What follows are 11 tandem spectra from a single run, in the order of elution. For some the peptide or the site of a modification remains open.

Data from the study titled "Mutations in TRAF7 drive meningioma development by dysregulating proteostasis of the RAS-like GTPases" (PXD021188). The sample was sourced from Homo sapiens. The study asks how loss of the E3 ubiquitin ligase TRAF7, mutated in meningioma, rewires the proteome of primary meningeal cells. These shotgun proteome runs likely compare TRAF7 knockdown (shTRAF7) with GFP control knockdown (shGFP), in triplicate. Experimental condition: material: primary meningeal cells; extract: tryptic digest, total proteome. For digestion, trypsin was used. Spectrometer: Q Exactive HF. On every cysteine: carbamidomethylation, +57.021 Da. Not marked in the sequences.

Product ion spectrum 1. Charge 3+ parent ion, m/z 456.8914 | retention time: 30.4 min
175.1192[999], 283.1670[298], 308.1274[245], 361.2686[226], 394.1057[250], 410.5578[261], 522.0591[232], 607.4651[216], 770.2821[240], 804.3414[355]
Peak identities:
mz,ion
175.1192,y1
283.1670,y4++
804.3414,b7
Possible identities:
#1 RSTQSEDFSRR (weak, 60%)
Precursor neutral mass: 1367.652 Da

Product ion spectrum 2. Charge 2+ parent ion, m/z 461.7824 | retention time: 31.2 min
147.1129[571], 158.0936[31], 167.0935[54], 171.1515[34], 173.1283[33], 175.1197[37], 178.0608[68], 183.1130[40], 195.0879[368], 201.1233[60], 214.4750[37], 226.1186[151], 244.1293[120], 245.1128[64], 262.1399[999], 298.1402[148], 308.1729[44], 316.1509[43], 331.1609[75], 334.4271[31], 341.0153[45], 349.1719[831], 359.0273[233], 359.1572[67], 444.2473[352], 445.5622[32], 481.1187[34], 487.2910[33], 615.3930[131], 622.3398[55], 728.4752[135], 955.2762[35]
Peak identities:
mz,ion
147.1129,y1
615.3930,y5
728.4752,y6
195.0879,b2
308.1729,b3
167.0935,a2
Possible identities:
#1 GHLAQLRK (strong, 90%)
Monoisotopic mass: 921.5508 Da | Precursor neutral mass: 921.550 Da

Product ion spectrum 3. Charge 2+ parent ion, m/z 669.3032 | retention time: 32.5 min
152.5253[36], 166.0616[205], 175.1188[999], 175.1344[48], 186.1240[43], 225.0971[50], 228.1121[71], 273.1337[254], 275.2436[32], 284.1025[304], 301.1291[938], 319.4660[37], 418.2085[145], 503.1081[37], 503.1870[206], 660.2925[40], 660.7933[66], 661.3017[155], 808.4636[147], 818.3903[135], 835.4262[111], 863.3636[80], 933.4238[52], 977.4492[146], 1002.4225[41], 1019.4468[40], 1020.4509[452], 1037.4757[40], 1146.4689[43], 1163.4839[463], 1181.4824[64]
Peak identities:
mz,ion
175.1188,y1
418.2085,y3
1037.4757,y8
301.1291,b2
503.1870,b4
1163.4839,b9
818.3903,y6-NH3
933.4238,y7-NH3
1020.4509,y8-NH3
1146.4689,b9-NH3
273.1337,a2
660.2925,precursor-H2O++
660.7933,precursor-NH3++
225.0971,int HS
Possible identities:
#1 YHSDFNRQDR (strong, 90%)
Monoisotopic mass: 1336.5909 Da | Precursor neutral mass: 1336.592 Da

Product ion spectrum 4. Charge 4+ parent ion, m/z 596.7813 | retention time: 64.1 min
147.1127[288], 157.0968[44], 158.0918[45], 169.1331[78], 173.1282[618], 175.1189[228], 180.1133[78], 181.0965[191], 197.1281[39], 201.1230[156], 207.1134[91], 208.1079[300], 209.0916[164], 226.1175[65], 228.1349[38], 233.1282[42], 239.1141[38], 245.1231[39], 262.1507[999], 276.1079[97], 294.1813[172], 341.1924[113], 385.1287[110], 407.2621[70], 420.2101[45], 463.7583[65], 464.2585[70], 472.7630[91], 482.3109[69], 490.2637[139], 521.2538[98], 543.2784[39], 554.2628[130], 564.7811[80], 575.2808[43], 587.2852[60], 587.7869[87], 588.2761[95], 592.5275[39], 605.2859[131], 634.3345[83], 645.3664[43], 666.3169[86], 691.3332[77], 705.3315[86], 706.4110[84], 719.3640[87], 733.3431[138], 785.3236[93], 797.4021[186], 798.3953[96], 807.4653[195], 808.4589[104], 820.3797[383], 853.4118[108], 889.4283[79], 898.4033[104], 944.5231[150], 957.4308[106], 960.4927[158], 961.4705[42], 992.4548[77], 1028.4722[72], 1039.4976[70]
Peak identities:
mz,ion
175.1189,y1
262.1507,y2
490.2637,y4
605.2859,y5
733.3431,y6
820.3797,y7
957.4308,y8
226.1175,b2
158.0918,y1-NH3
245.1231,y2-NH3
587.2852,y5-H2O
208.1079,b2-H2O
209.0916,b2-NH3
705.3315,b12-H2O++
592.5275,precursor-NH3++++
341.1924,int PSR
Possible identities:
#1 QPYPSRPPFDNQHSQDLDSR (strong, 90%)
Monoisotopic mass: 2383.0941 Da | Precursor neutral mass: 2383.096 Da

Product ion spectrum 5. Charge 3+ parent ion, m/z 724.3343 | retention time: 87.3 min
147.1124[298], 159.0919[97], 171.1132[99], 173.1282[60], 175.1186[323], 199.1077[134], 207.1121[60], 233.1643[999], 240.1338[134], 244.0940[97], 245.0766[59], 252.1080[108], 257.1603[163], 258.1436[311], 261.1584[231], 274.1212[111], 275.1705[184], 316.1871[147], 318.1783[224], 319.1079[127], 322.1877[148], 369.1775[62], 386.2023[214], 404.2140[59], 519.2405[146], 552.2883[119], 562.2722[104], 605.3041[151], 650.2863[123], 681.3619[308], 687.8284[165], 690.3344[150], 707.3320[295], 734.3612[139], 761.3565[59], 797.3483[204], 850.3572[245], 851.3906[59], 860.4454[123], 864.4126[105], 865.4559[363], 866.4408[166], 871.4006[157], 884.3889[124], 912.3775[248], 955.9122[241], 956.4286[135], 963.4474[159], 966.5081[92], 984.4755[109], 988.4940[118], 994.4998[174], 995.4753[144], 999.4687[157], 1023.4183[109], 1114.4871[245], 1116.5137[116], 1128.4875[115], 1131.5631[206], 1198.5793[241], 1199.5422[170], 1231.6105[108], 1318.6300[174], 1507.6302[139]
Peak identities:
mz,ion
147.1124,y1
275.1705,y2
404.2140,y3
519.2405,y4
650.2863,y5
797.3483,y6
912.3775,y7
955.9122,y15++
261.1584,b2
318.1783,b3
865.4559,b7
994.4998,b8
1131.5631,b9
687.8284,b11++
761.3565,b12++
884.3889,b14++
257.1603,y2-H2O
258.1436,y2-NH3
386.2023,y3-H2O
1023.4183,y8-NH3
233.1643,a2
966.5081,a8
171.1132,int LG
244.0940,int QD
245.0766,int DE
Possible identities:
#1 FLGLYRDEHQDFMDEQK (very strong, 99%)
Monoisotopic mass: 2169.9790 Da | Precursor neutral mass: 2169.981 Da

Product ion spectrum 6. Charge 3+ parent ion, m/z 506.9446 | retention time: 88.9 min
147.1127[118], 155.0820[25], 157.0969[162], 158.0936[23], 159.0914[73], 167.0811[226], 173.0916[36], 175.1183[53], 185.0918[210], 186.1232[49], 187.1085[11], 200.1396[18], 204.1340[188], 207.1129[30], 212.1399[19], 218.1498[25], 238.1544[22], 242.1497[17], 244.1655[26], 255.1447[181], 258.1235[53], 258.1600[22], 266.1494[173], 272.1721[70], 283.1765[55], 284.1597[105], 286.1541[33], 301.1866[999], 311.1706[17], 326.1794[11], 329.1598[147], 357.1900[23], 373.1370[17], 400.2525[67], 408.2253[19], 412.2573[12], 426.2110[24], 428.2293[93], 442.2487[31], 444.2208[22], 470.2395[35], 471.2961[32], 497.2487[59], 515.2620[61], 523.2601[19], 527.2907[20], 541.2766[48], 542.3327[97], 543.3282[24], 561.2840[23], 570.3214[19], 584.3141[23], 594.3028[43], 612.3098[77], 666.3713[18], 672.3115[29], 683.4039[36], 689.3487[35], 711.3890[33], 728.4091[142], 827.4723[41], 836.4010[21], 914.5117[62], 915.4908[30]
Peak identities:
mz,ion
147.1127,y1
218.1498,y2
561.2840,y5
689.3487,y6
836.4010,y7
200.1396,b2
570.3214,b5
683.4039,b6
672.3115,y6-NH3
666.3713,b6-NH3
Possible identities:
#1 AKLEQLFQDEVAK (strong, 90%)
Monoisotopic mass: 1517.8090 Da | Precursor neutral mass: 1517.812 Da

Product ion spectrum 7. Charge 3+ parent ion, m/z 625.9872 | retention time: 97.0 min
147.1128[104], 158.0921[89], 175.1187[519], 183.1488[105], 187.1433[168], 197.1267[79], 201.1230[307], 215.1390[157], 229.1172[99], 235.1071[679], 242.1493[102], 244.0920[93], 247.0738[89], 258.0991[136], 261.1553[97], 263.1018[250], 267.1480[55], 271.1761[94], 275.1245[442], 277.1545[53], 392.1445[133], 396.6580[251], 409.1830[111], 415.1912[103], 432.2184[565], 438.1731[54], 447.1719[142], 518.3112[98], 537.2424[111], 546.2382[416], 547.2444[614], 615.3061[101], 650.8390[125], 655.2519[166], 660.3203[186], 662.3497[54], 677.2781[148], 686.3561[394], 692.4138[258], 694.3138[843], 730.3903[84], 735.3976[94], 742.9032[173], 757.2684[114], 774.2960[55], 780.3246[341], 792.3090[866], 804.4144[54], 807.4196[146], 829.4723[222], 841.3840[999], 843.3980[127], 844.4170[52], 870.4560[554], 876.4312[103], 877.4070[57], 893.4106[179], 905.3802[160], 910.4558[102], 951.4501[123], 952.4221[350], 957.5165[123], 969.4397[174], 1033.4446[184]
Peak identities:
mz,ion
175.1187,y1
518.3112,y4
730.3903,y6
650.8390,y11++
686.3561,y12++
742.9032,y13++
807.4196,y14++
263.1018,b2
392.1445,b3
158.0921,y1-NH3
271.1761,y2-NH3
235.1071,a2
Possible identities:
#1 DFELASAQQRPDMVLR (strong, 90%)
Monoisotopic mass: 1874.9309 Da | Precursor neutral mass: 1874.940 Da

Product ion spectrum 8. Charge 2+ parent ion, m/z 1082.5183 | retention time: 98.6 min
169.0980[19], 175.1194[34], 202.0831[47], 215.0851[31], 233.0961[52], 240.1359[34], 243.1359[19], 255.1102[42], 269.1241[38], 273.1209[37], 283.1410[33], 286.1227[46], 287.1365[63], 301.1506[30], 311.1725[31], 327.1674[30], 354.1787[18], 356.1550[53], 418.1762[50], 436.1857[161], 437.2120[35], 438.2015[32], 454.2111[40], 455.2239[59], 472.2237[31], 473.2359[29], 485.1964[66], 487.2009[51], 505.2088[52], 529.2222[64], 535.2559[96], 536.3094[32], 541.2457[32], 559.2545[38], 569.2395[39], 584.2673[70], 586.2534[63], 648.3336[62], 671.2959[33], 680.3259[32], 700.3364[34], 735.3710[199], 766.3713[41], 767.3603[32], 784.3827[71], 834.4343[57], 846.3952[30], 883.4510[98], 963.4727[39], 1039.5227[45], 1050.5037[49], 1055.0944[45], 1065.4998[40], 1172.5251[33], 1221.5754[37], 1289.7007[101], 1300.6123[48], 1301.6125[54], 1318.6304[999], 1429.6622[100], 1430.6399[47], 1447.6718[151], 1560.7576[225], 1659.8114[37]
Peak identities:
mz,ion
436.1857,y3
535.2559,y4
648.3336,y5
735.3710,y6
834.4343,y7
963.4727,y8
1050.5037,y9
1221.5754,y11
1318.6304,y12
1447.6718,y13
1560.7576,y14
1659.8114,y15
233.0961,b2
418.1762,b4
505.2088,b5
846.3952,b8
1429.6622,b14
1300.6123,y12-H2O
1301.6125,y12-NH3
1430.6399,y13-NH3
215.0851,b2-H2O
286.1227,b3-H2O
487.2009,b5-H2O
700.3364,b7-NH3
202.0831,int NS
243.1359,int LE
255.1102,int ANS-H2O
269.1241,int PGN
273.1209,int ANS
283.1410,int NSV-H2O
287.1365,int TAN
301.1506,int NSV
356.1550,int PGNS
485.1964,int PGNSE
584.2673,int PGNSEV
Possible identities:
#1 MTANSVLEPGNSEVSLVCEK (very strong, 99%)
Monoisotopic mass: 2163.0188 Da | Precursor neutral mass: 2163.022 Da

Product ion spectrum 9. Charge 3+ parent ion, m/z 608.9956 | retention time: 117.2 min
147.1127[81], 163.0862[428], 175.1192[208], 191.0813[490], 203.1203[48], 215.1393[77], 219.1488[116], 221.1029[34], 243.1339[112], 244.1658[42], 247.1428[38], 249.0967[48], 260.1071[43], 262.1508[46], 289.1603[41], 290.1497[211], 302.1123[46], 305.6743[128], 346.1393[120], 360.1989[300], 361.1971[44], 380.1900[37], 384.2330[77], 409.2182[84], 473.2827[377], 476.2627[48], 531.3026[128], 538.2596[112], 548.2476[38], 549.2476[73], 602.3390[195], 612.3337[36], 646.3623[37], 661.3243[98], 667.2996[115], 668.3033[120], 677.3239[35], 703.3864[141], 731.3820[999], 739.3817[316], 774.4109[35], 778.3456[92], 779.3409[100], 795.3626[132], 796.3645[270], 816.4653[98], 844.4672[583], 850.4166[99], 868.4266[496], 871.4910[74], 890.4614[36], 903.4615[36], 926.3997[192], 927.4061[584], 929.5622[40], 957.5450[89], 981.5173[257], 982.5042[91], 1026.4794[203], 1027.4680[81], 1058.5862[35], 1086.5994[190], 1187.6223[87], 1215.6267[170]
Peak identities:
mz,ion
175.1192,y1
289.1603,y2
360.1989,y3
473.2827,y4
305.6743,y5++
739.3817,y6
868.4266,y7
981.5173,y8
384.2330,b3
531.3026,b4
602.3390,b5
731.3820,b6
844.4672,b7
957.5450,b8
1086.5994,b9
1215.6267,b10
361.1971,y6-H2O++
850.4166,y7-H2O
703.3864,a6
215.1393,int EI-CO
243.1339,int EI
380.1900,int EHL
Possible identities:
#1 RNLFAEIIEEHLANR (very strong, 99%)
Monoisotopic mass: 1823.9642 Da | Precursor neutral mass: 1823.965 Da

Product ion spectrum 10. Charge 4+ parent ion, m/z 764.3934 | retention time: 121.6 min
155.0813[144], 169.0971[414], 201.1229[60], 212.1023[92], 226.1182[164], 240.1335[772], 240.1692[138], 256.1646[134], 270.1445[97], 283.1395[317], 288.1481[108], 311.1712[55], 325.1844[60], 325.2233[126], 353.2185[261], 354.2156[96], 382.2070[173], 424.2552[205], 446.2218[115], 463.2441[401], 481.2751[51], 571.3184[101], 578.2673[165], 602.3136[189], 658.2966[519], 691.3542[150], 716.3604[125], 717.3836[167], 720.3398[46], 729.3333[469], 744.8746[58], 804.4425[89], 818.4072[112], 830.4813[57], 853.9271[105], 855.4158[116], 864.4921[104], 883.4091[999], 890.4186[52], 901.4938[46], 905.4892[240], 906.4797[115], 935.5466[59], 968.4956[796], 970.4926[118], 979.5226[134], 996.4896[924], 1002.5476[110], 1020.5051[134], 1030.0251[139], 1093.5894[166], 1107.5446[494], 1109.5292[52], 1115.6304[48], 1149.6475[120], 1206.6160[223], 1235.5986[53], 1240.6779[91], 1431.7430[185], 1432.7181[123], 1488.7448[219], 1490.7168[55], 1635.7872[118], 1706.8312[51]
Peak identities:
mz,ion
463.2441,y3
578.2673,y4
691.3542,y5
804.4425,y6
905.4892,y7
1020.5051,y8
1107.5446,y9
1206.6160,y10
1431.7430,y12
716.3604,y12++
1488.7448,y13
744.8746,y13++
1635.7872,y14
818.4072,y14++
1706.8312,y15
853.9271,y15++
1030.0251,y19++
288.1481,b2
658.2966,b6
729.3333,b7
883.4091,b9
996.4896,b10
1235.5986,b13
446.2218,y3-NH3
855.4158,a9
968.4956,a10
155.0813,int PG
169.0971,int AP
226.1182,int PQ
240.1335,int PAA
256.1646,int AAL
283.1395,int GPQ
325.1844,int PQV
353.2185,int IPAA
382.2070,int GPQV
424.2552,int PAALA
571.3184,int PAALAF
Possible identities:
#1 RMPGTDAPGIPAALAFGPQVSDTLLDCRK (very strong, 99%)
Monoisotopic mass: 3053.5427 Da | Precursor neutral mass: 3053.544 Da

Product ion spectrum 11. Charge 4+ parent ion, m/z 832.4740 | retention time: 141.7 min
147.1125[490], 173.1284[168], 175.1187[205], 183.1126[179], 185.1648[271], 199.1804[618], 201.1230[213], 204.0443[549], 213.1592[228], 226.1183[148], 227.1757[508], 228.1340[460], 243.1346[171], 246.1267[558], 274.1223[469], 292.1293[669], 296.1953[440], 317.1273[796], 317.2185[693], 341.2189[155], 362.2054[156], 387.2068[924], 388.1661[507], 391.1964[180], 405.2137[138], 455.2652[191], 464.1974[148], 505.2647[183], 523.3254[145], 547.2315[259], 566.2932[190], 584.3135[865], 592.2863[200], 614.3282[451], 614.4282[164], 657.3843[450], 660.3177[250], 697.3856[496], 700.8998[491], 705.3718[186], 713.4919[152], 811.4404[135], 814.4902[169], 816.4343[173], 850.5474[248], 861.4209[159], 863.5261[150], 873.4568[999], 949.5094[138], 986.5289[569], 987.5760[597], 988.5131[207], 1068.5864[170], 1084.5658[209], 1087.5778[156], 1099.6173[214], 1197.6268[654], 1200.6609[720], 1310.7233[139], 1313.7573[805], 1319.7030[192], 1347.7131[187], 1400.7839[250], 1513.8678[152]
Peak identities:
mz,ion
147.1125,y1
317.2185,y3
614.4282,y6
713.4919,y7
850.5474,y8
1313.7573,y12
657.3843,y12++
1400.7839,y13
700.8998,y13++
1513.8678,y14
863.5261,y16++
227.1757,b2
387.2068,b3
614.3282,b5
1068.5864,b9
1197.6268,b10
1310.7233,b11
199.1804,a2
341.2189,int QVL
388.1661,int CIN
391.1964,int YQV
405.2137,int IYQ
455.2652,int PPLF
697.3856,int PPLFEI
Possible identities:
#1 LLCINPPLFEIYQVLLSPTQHHVALIGIK (very strong, 99%)
Monoisotopic mass: 3325.8625 Da | Precursor neutral mass: 3325.867 Da